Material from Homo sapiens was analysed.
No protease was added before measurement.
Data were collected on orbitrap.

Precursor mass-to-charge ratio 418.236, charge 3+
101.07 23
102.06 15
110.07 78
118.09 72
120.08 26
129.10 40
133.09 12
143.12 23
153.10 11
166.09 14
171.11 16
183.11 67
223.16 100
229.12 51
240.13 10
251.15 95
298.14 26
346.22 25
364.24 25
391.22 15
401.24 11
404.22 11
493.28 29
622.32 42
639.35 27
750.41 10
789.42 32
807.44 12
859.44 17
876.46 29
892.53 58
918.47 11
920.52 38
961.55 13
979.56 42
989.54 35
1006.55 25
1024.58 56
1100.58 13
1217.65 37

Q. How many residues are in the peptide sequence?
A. 11 residues long.

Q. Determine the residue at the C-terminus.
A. It is valine (V).

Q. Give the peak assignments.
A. 223.16 -> a2, 251.15 -> b2, 110.07 -> imm(H), 118.09 -> y1, 892.53 -> a8, 229.12 -> y2-NH3, 622.32 -> b5, 920.52 -> b8, 989.54 -> b9-H2O, 493.28 -> b4, 346.22 -> b3-H2O, 364.24 -> b3, 143.12 -> internal-GL-CO, 101.07 -> imm(Q), 171.11 -> internal-GL, 102.06 -> imm(E), 807.44 -> b7, 404.22 -> b7²⁺, 750.41 -> b6

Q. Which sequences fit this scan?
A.
  HILEEKGLSQV [99%]

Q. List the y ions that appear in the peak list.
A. y1.